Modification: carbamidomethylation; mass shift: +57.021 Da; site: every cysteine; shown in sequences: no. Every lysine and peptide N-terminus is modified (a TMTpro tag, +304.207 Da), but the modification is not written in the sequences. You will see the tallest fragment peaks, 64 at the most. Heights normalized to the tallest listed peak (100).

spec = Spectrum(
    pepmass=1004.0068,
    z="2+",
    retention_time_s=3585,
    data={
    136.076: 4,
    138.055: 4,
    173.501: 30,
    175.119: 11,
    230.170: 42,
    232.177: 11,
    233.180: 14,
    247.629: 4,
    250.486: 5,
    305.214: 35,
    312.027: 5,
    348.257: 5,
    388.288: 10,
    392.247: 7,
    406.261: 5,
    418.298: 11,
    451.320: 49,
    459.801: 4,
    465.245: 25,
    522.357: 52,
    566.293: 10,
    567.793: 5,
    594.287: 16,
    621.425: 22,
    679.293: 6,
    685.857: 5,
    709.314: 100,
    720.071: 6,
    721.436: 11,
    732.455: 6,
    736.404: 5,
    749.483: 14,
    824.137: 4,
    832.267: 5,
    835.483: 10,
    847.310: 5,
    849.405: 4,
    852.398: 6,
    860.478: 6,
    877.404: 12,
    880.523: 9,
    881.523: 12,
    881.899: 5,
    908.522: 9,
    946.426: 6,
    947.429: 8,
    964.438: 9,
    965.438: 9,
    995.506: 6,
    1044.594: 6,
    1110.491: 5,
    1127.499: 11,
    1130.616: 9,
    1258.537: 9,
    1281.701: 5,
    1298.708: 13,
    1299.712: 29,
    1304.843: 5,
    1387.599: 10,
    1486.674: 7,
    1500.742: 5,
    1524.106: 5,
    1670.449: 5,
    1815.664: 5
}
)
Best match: CEDPASYMQVAK
How sure: very high, 99%
Next best: none
Modifications: only the fixed ones; Matched intensity: 54%; Cleavages seen: 10 of 11; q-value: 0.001; Neutral mass: 2005.999 Da; Order taken from the database: P4-A5
Fragment assignments: immonium Y (136.076), cleaved tag (305.214), y1 (451.320), b1 (465.245), y2 (522.357), a2 (566.293), b2 (594.287), y3 (621.425), b3 (709.314), y4-NH3 (732.455), y4 (749.483), a5 (849.405), b5 (877.404), y5 (880.523), b6-H2O (946.426), b6 (964.438), b6 13C (965.438), p-NH3++ (995.506), b7 (1127.499), y7 (1130.616), b8 (1258.537), y9 (1298.708)

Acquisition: Organism(s): Rattus norvegicus. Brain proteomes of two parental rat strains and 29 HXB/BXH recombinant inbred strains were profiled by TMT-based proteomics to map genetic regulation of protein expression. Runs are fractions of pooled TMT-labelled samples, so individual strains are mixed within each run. The protein sample was treated with trypsin for digestion. MS instrument: Orbitrap Fusion | fragmentation: HCD.